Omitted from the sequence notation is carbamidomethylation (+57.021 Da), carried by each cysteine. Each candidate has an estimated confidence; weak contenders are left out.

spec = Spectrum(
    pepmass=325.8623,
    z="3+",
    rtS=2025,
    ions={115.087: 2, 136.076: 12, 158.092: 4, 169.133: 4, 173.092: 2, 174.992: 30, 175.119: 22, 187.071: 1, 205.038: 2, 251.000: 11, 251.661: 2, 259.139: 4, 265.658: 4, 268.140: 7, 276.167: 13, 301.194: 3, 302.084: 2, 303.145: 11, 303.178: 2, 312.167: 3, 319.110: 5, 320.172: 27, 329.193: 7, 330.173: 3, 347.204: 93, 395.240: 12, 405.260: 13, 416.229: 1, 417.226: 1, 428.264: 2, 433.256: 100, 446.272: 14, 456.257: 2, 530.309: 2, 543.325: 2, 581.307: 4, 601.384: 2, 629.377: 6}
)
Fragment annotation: 175.119 [y(1)]; 276.167 [y(2)]; 347.204 [y(3)]; 446.272 [y(4)]; 543.325 [y(5)]; 320.172 [b(2)]; 433.256 [b(3)]; 530.309 [b(4)]; 265.658 [b(4)²⁺]; 629.377 [b(5)]; 158.092 [y(1)-NH3]; 259.139 [y(2)-NH3]; 329.193 [y(3)-H2O]; 330.173 [y(3)-NH3]; 428.264 [y(4)-H2O]; 303.145 [b(2)-NH3]; 416.229 [b(3)-NH3]; 405.260 [a(3)]; 601.384 [a(5)]; 173.092 [internal AT]; 136.076 [imm Y]
Candidate: YRLPVATR, 99%
Precursor error: -1.1 ppm
Backbone bonds with an ion: 6 of 7
From protein: TRPM8 channel-associated factor 1 (TCAF1, Q9Y4C2)
Protein positions: 472-479
Organism: Homo sapiens
Precursor neutral mass: 974.565 Da
Order not shown by the fragments: Y1-R2

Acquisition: Sampled organism(s): Homo sapiens. Cleaved with trypsin. The peptide ions were fragmented by HCD.